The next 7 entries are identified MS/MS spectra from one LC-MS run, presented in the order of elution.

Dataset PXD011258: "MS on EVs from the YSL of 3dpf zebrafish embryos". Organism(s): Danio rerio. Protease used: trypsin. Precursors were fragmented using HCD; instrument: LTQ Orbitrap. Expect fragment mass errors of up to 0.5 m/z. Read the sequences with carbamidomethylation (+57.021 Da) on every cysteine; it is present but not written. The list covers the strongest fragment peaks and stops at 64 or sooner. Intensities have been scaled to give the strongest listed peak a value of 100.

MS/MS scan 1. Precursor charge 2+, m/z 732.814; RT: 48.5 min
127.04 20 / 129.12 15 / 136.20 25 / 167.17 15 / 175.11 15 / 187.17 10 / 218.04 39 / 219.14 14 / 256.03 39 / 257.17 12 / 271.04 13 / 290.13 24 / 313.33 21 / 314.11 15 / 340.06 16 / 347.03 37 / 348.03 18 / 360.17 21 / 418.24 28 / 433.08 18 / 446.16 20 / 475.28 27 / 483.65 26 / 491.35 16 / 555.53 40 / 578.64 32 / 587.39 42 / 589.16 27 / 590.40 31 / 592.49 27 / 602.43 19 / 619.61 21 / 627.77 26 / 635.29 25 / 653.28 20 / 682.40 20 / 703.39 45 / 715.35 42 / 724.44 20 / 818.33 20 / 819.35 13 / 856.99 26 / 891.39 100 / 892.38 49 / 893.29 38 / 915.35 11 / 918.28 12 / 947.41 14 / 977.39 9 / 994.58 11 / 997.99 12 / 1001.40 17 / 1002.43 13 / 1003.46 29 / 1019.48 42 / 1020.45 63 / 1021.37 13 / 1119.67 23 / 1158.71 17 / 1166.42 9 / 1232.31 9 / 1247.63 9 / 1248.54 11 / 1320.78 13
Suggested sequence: GCEVQGMLDDQGR (prob. 0.99)
Fragment ions: 175.11 [y1], 218.04 [b2], 347.03 [b3], 360.17 [y3], 418.24 [a4], 446.16 [b4], 475.28 [y4], 590.40 [y5], 703.39 [y6], 891.39 [y8], 892.38 [y8 isotope], 1019.48 [y9], 1247.63 [y11]

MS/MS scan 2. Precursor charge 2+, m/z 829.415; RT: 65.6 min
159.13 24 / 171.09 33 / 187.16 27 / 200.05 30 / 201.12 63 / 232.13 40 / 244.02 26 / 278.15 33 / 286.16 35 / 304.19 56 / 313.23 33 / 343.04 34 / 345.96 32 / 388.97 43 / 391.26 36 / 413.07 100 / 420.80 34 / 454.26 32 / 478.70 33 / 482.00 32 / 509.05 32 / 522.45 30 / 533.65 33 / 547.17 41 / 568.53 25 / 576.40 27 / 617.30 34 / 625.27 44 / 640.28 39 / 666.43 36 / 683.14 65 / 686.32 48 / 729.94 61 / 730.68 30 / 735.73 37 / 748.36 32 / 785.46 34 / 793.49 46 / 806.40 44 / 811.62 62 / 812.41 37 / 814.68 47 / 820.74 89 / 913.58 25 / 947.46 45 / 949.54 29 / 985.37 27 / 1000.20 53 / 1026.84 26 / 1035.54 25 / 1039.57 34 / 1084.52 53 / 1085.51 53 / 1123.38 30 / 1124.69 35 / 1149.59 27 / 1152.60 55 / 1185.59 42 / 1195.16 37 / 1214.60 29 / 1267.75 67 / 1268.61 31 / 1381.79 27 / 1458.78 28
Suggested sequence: AQSDATHSIQIDLMK (prob. 0.99)
Fragment ions: 200.05 [b2], 278.15 [y2], 391.26 [y3], 686.32 [y12 2+], 729.94 [y13 2+], 820.74 [parent-H2O 2+], 947.46 [y8], 1039.57 [b10], 1084.52 [y9], 1152.60 [b11], 1185.59 [y10], 1458.78 [y13]

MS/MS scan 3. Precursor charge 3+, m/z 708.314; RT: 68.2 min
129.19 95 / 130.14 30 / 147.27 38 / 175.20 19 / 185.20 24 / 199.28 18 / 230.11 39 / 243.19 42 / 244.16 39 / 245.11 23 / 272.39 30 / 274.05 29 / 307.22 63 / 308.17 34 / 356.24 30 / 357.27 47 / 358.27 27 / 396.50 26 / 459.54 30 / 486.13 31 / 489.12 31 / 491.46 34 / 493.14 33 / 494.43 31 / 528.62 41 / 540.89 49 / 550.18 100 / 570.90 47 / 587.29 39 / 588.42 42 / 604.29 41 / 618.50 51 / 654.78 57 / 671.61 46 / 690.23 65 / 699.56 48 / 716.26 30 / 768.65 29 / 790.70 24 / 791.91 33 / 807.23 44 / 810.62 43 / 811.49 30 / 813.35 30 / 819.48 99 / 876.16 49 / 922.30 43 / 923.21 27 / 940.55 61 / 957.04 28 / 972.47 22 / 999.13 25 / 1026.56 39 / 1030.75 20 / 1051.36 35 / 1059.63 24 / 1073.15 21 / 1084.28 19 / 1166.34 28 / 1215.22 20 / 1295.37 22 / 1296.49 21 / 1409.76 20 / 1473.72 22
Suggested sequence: AGDELTKLEDEDEQGWCK (prob. 0.99)
Fragment ions: 129.19 [b2 or y1-H2O], 147.27 [y1], 307.22 [y2], 486.13 [b5], 493.14 [y3], 550.18 [y4], 587.29 [b6], 768.65 [y12 2+], 807.23 [y6], 819.48 [y13 2+], 876.16 [y14 2+], 922.30 [y7], 923.21 [y7 isotope], 940.55 [y15 2+], 1026.56 [y17 2+], 1051.36 [y8], 1166.34 [y9], 1295.37 [y10], 1296.49 [y10 isotope]

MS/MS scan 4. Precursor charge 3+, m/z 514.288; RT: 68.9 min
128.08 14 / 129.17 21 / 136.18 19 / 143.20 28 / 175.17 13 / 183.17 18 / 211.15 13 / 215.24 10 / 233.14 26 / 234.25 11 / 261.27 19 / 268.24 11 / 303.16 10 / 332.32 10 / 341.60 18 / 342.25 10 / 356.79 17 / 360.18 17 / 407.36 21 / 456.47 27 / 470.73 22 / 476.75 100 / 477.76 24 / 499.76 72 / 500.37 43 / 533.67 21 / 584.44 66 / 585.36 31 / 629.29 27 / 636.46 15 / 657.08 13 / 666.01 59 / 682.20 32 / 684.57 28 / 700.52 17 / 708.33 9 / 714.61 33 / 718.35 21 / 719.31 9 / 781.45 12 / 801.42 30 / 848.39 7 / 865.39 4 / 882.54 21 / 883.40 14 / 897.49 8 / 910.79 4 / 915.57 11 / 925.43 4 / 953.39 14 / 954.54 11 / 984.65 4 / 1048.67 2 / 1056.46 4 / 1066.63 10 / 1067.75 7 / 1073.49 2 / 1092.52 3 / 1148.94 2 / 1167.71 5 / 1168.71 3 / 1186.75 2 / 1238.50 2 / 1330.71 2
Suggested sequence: LPYTLATVHEIQR (prob. 0.98)
Fragment ions: 136.18 [imm Y], 175.17 [y1], 183.17 [a2], 211.15 [b2], 261.27 [y6 3+], 303.16 [y2], 341.60 [y5 2+], 476.75 [y12 3+], 533.67 [y9 2+], 584.44 [y10 2+], 657.08 [y11-H2O 2+], 666.01 [y11 2+], 682.20 [y5], 714.61 [y12 2+], 781.45 [y6], 865.39 [y7-NH3], 882.54 [y7], 883.40 [y7 isotope], 953.39 [y8], 1048.67 [y9-H2O], 1066.63 [y9], 1067.75 [y9 isotope], 1167.71 [y10], 1168.71 [y10 isotope], 1238.50 [b11], 1330.71 [y11]

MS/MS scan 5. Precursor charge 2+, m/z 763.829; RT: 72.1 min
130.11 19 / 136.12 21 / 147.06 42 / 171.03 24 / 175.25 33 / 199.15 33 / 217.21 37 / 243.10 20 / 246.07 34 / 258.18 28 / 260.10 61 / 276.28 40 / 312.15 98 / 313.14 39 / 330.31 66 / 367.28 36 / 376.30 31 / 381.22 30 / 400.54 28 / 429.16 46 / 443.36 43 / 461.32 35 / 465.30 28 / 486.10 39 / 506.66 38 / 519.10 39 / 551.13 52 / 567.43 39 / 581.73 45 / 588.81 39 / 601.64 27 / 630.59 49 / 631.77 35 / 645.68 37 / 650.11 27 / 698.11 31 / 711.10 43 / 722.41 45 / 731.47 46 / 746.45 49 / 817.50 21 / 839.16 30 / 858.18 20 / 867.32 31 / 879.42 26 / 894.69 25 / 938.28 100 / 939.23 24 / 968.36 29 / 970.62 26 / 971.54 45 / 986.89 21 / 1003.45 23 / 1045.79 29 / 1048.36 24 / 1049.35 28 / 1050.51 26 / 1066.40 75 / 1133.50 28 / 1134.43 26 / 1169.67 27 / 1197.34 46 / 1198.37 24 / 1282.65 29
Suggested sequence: DTIMQAM[+15.9949]EEWEK (prob. 0.99)
Fragment ions: 130.11 [y1-NH3], 147.06 [y1], 217.21 [b2], 258.18 [y2-H2O], 276.28 [y2], 312.15 [b3-H2O], 330.31 [b3], 461.32 [b4], 867.32 [y6], 938.28 [y7], 939.23 [y7 isotope], 1048.36 [b9-NH3 or y8-H2O], 1049.35 [y8-NH3], 1066.40 [y8], 1197.34 [y9], 1198.37 [y9 isotope]

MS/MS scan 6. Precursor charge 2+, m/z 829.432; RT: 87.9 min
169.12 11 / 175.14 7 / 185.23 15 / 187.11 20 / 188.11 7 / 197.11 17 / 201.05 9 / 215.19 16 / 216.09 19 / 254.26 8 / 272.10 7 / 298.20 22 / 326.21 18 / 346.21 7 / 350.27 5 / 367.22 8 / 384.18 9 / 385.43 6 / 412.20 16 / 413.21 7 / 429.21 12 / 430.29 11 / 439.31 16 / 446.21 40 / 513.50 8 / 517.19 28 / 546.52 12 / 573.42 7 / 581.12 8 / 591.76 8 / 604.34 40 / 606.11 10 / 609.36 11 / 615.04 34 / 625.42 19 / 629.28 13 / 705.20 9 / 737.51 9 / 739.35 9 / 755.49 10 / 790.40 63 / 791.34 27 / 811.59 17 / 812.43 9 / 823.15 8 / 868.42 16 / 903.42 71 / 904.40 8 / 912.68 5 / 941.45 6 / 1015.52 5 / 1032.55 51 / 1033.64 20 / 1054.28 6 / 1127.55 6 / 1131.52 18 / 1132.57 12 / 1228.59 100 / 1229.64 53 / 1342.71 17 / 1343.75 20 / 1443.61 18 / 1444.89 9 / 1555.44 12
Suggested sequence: ITTNPVELWSAPSSR (prob. 0.99)
Fragment ions: 175.14 [y1], 187.11 [a2], 197.11 [b2-H2O], 215.19 [b2], 298.20 [b3-H2O], 412.20 [b4-H2O], 429.21 [y4-NH3], 446.21 [y4], 517.19 [y5], 604.34 [y6], 609.36 [b6-NH3], 615.04 [y11 2+], 755.49 [b7], 790.40 [y7], 791.34 [y7 isotope], 868.42 [b8], 903.42 [y8], 904.40 [y8 isotope], 1015.52 [y9-NH3], 1032.55 [y9], 1033.64 [y9 isotope], 1054.28 [b9], 1131.52 [y10], 1132.57 [y10 isotope], 1228.59 [y11], 1229.64 [y11 isotope], 1342.71 [y12], 1443.61 [y13]

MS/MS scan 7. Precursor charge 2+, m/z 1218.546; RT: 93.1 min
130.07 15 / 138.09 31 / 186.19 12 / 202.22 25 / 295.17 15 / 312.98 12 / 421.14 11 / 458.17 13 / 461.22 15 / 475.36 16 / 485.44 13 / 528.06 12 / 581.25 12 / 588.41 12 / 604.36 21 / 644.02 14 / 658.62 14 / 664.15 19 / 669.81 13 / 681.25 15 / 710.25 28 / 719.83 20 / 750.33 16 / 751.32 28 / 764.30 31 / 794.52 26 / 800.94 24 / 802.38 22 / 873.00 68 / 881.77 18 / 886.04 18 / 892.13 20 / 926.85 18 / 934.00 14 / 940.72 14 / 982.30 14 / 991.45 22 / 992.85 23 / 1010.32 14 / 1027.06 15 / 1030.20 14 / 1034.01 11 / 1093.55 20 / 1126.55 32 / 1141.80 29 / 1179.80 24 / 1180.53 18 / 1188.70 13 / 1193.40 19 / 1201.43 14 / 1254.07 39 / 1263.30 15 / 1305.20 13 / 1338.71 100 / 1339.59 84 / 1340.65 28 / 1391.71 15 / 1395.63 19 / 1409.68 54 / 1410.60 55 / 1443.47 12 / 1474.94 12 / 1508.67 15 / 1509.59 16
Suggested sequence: FFNSGQSCVAPDYVLCTDEVK (prob. 0.90)
Fragment ions: 130.07 [y1-NH3], 295.17 [b2], 664.15 [b6-NH3], 669.81 [y11 2+], 681.25 [b6], 750.33 [b7-H2O], 751.32 [y6 or b7-NH3], 1010.32 [b9-NH3], 1126.55 [y9], 1338.71 [y11], 1339.59 [y11 isotope], 1391.71 [y12-H2O], 1409.68 [y12], 1410.60 [y12 isotope], 1508.67 [y13], 1509.59 [y13 isotope]